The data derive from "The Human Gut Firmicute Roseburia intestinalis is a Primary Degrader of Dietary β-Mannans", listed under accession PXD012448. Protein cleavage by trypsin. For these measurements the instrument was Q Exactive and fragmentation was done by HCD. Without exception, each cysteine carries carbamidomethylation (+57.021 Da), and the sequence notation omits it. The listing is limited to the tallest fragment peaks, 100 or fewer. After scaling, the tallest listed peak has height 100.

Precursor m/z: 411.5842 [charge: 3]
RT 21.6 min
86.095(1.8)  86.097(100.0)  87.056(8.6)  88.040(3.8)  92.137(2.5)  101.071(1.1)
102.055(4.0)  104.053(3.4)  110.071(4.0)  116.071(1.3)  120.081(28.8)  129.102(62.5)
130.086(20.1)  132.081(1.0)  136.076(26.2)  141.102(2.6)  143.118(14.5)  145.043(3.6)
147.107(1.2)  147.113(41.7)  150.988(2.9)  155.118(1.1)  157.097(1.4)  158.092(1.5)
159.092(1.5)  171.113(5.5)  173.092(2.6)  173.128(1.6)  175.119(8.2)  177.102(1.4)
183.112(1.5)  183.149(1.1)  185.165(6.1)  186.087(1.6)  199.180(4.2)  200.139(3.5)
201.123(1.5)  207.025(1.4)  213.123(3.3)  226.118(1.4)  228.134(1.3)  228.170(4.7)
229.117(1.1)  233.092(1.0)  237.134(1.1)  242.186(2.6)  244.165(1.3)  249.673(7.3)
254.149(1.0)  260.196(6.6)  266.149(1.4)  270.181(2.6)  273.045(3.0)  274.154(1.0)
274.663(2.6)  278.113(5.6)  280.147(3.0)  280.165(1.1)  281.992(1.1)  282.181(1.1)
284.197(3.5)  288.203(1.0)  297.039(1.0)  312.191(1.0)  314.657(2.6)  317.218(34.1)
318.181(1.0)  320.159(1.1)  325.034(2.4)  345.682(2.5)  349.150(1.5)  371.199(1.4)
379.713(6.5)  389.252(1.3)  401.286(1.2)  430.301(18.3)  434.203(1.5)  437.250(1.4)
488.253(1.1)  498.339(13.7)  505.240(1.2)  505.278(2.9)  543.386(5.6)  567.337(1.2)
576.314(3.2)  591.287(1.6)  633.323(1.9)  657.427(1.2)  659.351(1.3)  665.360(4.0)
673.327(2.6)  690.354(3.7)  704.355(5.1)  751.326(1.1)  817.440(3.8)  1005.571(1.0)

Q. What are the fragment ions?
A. 86.097 immonium L/I; 129.102 y1-H2O; 147.113 y1; 317.218 y3; 136.076 immonium Y; 130.086 y1-NH3; 430.301 y4; 143.118 int. IG-CO; 87.056 immonium N; 260.196 y2; 278.113 int. YN; 543.386 y5; 171.113 int. IG; 228.170 b2; 690.354 b6; 200.139 int. NI-CO; 284.197 int. IIG; 576.314 b5; 280.147 b5-NH3²⁺; 505.278 b4; 673.327 b6-NH3; 242.186 y2-H2O; 345.682 b6²⁺; 186.087 int. NA; 158.092 int. NA-CO; 349.150 int. YNA; 228.134 int. NI; 657.427 y6; 567.337 y10²⁺; 488.253 b4-NH3; 1005.571 y9

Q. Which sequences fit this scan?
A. VKYNANIIGIK
Conf.: confident
Likely co-fragmented peptide: FGIVIADENKK [z=3] - 318.181 b3; 389.252 y3; 633.323 y5; 704.355 y6; 817.440 y7